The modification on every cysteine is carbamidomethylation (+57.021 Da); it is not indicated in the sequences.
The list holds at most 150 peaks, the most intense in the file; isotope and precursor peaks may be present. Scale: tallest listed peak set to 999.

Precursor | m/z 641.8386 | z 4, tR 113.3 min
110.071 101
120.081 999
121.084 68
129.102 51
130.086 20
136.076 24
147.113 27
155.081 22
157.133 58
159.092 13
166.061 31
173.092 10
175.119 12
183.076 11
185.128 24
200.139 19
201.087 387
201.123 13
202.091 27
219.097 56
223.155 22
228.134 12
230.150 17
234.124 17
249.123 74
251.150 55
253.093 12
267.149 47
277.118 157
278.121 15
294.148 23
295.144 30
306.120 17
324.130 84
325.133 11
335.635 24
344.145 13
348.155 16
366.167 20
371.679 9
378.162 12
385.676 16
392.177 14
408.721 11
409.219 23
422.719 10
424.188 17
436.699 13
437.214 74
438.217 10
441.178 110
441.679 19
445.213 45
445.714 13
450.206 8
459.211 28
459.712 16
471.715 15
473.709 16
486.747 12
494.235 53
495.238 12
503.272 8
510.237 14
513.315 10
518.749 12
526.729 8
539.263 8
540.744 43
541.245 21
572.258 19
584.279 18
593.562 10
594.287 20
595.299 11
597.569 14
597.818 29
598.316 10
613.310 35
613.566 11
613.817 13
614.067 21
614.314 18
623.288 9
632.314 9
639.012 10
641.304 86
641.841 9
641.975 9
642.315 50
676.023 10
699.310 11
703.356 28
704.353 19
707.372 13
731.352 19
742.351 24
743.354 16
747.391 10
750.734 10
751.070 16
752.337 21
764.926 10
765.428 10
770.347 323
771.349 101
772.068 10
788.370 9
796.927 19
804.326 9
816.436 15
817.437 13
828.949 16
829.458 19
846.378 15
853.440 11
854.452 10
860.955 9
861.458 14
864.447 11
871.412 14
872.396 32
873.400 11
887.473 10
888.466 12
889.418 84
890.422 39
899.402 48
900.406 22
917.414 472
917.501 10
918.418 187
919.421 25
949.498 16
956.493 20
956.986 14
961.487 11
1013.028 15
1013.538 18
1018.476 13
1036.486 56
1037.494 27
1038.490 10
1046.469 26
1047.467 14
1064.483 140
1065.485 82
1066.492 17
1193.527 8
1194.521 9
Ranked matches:
1. LHDVELHQVAERVEALGQFVM[+15.9949]K	0.90
Modified residues: oxidation on M21; Formula: C113H182N32O34S; Explained intensity: 31%; Bonds covered: 10 of 21; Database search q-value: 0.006; Source protein: Guanine nucleotide-binding protein subunit beta-5 (GNB5, A0A3S5ZPL0); Order not shown by the fragments: D3-E5, A10-Q18, F19-V20
Assignments: 110.071 is H immonium, 120.081 is F immonium, 121.084 is F immonium M+1, 129.102 is y1-H2O, 130.086 is y1-NH3, 147.113 is y1, 223.155 is a2, 230.150 is y2-CH4SO, 251.150 is b2, 277.118 is y2-NH3, 278.121 is y2-NH3 M+1, 294.148 is y2, 344.145 is int DVE, 422.719 is b7^2, 486.747 is b8^2, 594.287 is b5, 613.566 is y21^4, 613.817 is y21^4 M+1, 614.067 is y21^4 M+2, 614.314 is y21^4 M+3, 641.841 is prec^4, 703.356 is y12-NH3^2, 707.372 is b6, 747.391 is y13^2, 764.926 is y14-CH4SO^2, 765.428 is y14-CH4SO^2 M+1, 772.068 is y20^3, 796.927 is y14^2, 860.955 is y15^2, 861.458 is y15^2 M+1, 1013.028 is b18^2, 1013.538 is b18^2 M+1

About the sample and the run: Sample organism: Bos taurus. Cleaved with trypsin. The spectra come from Orbitrap Exploris 480, and fragmentation was by HCD.